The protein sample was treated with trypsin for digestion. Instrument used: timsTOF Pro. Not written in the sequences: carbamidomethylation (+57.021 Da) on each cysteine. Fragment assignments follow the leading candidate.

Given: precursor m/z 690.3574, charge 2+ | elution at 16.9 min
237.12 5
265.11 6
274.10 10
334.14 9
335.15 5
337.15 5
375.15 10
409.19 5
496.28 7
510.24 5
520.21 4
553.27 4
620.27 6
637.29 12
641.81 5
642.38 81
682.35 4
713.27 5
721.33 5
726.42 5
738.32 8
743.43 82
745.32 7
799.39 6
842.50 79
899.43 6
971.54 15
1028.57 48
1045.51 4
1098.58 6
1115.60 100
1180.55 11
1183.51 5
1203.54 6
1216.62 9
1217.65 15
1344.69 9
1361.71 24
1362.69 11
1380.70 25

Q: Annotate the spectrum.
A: 1115.60 = y11; 743.43 = y7; 642.38 = y6; 842.50 = y8; 1028.57 = y10; 971.54 = y9; 637.29 = b6; 274.10 = internal-SGE; 375.15 = internal-TSGE; 334.14 = b3-H2O; 738.32 = b7; 496.28 = internal-PVQ(deam)VA; 1098.58 = y11-NH3; 265.11 = b2; 237.12 = a2; 520.21 = b5-H2O

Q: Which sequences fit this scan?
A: YTSGEVTPVQ(deam)VAK - probable, 90%

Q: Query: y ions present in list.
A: y6, y7, y8, y9, y10 and y11.

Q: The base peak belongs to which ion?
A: The identity of the m/z 1115.60 peak is y11: the last 11 residues (SGEVTPVQVAK), charge 1+.

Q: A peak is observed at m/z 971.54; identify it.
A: Identity of m/z 971.54: y9 - the last 9 residues (EVTPVQVAK), charge 1+.